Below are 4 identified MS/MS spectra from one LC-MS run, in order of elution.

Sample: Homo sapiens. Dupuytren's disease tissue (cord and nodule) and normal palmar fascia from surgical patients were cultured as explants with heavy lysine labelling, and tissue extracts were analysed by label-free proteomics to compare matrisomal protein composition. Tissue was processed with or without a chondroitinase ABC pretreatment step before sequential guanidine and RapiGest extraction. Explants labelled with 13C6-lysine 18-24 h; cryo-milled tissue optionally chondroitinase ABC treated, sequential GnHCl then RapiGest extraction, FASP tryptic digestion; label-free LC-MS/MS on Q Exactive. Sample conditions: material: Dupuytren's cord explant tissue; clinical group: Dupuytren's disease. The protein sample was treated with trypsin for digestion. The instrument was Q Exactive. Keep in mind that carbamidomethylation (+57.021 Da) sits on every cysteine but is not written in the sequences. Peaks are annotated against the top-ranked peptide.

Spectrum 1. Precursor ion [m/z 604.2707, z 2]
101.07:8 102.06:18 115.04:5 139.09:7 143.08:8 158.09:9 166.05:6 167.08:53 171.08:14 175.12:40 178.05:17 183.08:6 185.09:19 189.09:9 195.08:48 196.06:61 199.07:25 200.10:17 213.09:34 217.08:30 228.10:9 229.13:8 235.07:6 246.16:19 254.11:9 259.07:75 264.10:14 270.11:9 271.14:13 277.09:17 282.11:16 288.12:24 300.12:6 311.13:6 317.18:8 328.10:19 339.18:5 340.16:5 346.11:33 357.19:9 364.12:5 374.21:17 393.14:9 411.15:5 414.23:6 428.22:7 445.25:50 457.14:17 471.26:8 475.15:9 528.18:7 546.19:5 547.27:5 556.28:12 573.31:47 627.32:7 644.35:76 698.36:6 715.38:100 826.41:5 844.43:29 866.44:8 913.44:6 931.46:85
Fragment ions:
175.12	y_1+
246.16	y_2+
374.21	y_3+
445.25	y_4+
573.31	y_5+
644.35	y_6+
715.38	y_7+
844.43	y_8+
931.46	y_9+
277.09	b_2+
364.12	b_3+
158.09	y_1-NH3+
229.13	y_2-NH3+
357.19	y_3-NH3+
428.22	y_4-NH3+
556.28	y_5-NH3+
627.32	y_6-NH3+
698.36	y_7-NH3+
826.41	y_8-H2O+
913.44	y_9-H2O+
213.09	b_2-CH4SO+
259.07	b_2-H2O+
300.12	b_3-CH4SO+
346.11	b_3-H2O+
475.15	b_4-H2O+
546.19	b_5-H2O+
102.06	a_1+
143.08	internal AA
189.09	internal SE-CO
199.07	internal SE-H2O
200.10	internal AQ
217.08	internal SE
235.07	internal M(+15.99)S
270.11	internal SEA-H2O
271.14	internal AAQ
288.12	internal SEA
101.07	immonium Q
Ranking:
#1 EM(+15.99)SEAAQAQAR | near certain, 99%

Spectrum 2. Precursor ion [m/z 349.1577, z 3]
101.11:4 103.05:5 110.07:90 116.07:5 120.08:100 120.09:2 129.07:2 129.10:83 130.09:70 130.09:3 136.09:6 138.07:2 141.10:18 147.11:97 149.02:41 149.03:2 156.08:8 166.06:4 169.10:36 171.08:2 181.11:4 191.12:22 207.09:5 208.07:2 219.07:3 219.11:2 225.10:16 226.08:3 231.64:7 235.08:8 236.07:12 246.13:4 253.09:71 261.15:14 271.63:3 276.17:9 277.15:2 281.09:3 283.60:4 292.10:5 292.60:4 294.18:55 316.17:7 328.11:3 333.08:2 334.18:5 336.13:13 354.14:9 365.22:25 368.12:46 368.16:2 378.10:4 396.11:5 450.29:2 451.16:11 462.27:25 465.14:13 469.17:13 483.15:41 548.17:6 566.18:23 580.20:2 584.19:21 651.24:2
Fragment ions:
147.11	y_1+
294.18	y_2+
365.22	y_3+
462.27	y_4+
231.64	y_4++
354.14	b_3+
469.17	b_4+
584.19	b_5+
292.60	b_5++
129.10	y_1-H2O+
130.09	y_1-NH3+
276.17	y_2-H2O+
277.15	y_2-NH3+
336.13	b_3-H2O+
451.16	b_4-H2O+
226.08	b_4-H2O++
566.18	b_5-H2O+
283.60	b_5-H2O++
141.10	internal PA-CO
169.10	internal PA
191.12	internal AF-CO
219.11	internal AF
225.10	internal DH-CO
253.09	internal DH
316.17	internal PAF
328.11	internal DDP
368.12	internal DHD
483.15	internal DHDD
101.11	immonium K
110.07	immonium H
120.08	immonium F
Ranking:
#1 TDHDDPAFK | near certain, 99%

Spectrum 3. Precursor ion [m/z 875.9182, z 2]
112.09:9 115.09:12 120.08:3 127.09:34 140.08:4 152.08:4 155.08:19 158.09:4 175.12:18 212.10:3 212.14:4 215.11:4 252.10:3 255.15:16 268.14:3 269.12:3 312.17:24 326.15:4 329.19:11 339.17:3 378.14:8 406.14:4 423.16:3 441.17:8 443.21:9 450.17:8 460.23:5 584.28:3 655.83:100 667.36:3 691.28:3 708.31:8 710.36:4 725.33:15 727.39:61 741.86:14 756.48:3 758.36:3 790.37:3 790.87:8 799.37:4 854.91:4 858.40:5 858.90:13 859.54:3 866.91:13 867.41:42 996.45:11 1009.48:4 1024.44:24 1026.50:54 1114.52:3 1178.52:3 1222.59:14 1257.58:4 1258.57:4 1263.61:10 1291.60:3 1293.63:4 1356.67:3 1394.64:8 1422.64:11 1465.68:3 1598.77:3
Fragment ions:
175.12	y_1+
329.19	y_3+
460.23	y_4+
727.39	y_7+
1026.50	y_10+
655.83	y_13++
741.86	y_15++
155.08	b_2+
269.12	b_3+
326.15	b_4+
441.17	b_5+
725.33	b_8+
1024.44	b_11+
1178.52	b_13+
1291.60	b_14+
1422.64	b_15+
158.09	y_1-NH3+
255.15	y_2-NH3+
312.17	y_3-NH3+
443.21	y_4-NH3+
710.36	y_7-NH3+
1009.48	y_10-NH3+
1222.59	y_12-NH3+
1293.63	y_13-NH3+
1465.68	y_15-NH3+
790.37	y_16-NH3++
252.10	b_3-NH3+
423.16	b_5-H2O+
708.31	b_8-NH3+
127.09	a_2+
996.45	a_11+
1263.61	a_14+
1394.64	a_15+
866.91	p-H2O++
867.41	p-NH3++
212.10	internal PN
112.09	immonium R-NH3
Ranking:
#1 GPNGDAGRP(+15.99)GEPGLMGPR | near certain, 99%

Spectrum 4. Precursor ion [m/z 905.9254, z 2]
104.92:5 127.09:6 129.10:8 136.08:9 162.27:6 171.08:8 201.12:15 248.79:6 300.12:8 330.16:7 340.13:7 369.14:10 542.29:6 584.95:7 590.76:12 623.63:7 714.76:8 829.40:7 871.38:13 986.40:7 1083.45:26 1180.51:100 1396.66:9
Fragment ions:
871.38	y_6+
986.40	y_7+
1083.45	y_8+
1180.51	y_9+
590.76	y_9++
201.12	b_2+
330.16	b_3+
136.08	immonium Y
Ranking:
#1 ISETSLPPDMYECLR | very likely, 90%